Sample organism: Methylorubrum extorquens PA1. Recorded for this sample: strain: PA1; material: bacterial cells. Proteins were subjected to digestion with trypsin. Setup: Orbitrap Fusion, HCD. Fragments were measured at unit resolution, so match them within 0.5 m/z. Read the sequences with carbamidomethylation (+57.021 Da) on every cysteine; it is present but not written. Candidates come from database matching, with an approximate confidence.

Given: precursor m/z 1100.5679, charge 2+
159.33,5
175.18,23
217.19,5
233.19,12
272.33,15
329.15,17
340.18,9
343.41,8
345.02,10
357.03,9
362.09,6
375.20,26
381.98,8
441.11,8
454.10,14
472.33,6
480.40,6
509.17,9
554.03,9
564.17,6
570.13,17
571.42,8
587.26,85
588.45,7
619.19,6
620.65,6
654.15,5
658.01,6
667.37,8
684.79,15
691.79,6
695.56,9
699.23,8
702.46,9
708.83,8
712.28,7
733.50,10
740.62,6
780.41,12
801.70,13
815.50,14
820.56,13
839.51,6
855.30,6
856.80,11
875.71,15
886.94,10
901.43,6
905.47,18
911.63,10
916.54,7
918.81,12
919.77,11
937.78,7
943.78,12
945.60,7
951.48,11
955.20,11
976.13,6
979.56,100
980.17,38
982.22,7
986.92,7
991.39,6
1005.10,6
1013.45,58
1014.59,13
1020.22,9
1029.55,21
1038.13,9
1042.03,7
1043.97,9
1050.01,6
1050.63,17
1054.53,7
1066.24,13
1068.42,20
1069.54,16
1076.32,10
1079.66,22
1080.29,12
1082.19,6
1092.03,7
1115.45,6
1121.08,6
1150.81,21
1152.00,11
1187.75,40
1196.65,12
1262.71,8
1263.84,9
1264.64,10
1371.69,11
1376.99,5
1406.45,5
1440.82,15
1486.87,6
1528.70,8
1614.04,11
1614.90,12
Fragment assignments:
* 175.18 = y1 +R
* 375.20 = y3 +AE
* 587.26 = y5 +PD
* 702.46 = y6 +D
* 815.50 = y7 +I
* 916.54 = y8 +T
* 1013.45 = y9 +P
* 1150.81 = y10 +H
* 1263.84 = y11 +L
* 979.56 = y18²⁺
* 340.18 = b3 +IEP
* 937.78 = b9
* 1050.63 = b10 +L
* 1187.75 = b11 +H
* 1614.04 = b15
* 472.33 = y4-H2O
* 1486.87 = y13-H2O
* 588.45 = y5 13C
* 1014.59 = y9 13C
* 1152.00 = y10 13C
* 1614.90 = b15 13C
Top hit: IEPGALDQLLHPTIDPDAER
Assignment confidence: 0.99
Elemental formula: C96H154N26O33
Calculated mass: 2199.1172 Da
Precursor mass error: +1.9 ppm
Bond coverage: 11 of 19
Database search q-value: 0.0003